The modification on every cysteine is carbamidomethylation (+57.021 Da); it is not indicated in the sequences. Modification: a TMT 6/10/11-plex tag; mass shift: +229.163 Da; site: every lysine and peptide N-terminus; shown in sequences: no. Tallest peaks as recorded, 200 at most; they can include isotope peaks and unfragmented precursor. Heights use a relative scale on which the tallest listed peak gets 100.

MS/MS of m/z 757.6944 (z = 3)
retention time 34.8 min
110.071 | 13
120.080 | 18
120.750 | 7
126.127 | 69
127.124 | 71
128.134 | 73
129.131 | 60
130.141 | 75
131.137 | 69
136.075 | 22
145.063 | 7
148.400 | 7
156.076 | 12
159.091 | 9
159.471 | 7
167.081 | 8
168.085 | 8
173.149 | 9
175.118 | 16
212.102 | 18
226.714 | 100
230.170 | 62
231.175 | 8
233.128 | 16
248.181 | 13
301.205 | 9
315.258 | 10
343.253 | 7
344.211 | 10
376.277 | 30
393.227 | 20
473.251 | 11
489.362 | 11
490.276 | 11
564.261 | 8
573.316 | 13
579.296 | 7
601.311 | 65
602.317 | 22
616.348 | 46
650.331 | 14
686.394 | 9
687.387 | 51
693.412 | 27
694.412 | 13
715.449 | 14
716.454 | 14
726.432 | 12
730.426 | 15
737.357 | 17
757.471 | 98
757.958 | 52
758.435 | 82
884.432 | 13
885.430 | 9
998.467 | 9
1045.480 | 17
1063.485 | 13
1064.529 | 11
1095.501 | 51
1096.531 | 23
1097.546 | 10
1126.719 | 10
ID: NEQPYDSIPNFSAADAFR (very high, 99%)
Elemental formula: C98[13C]4H148N25[15N]O33
Calculated monoisotopic mass: 2270.0807 Da
Error: -8.5 ppm
Explained intensity: 51%
Bonds covered: 12 of 17
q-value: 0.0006
Observed mass: 2270.061 Da
Stretches of unproven order: P4-S7, A14-D15, A16-F17
Fragment ions:
175.118 → y1
393.227 → y3
579.296 → y5
650.331 → y6
737.357 → y7
884.432 → y8
998.467 → y9
1095.501 → y10
344.211 → b1
473.251 → b2
601.311 → b3
1063.485 → b7
1045.480 → b7-H2O
573.316 → a3
120.080 → imm(F)
136.075 → imm(Y)
230.170 → cleaved tag
126.127 → tag reporter
127.124 → tag reporter
128.134 → tag reporter
129.131 → tag reporter
130.141 → tag reporter
131.137 → tag reporter
231.175 → cleaved tag isotope
602.317 → b3 isotope
885.430 → y8 isotope

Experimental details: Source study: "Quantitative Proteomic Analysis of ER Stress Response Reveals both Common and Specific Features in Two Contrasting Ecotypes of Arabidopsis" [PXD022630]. The biological source of the sample is Arabidopsis thaliana. The sample: material: whole seedlings. The protease here was trypsin. Tandem mass spectra were obtained on Q Exactive by means of HCD fragmentation.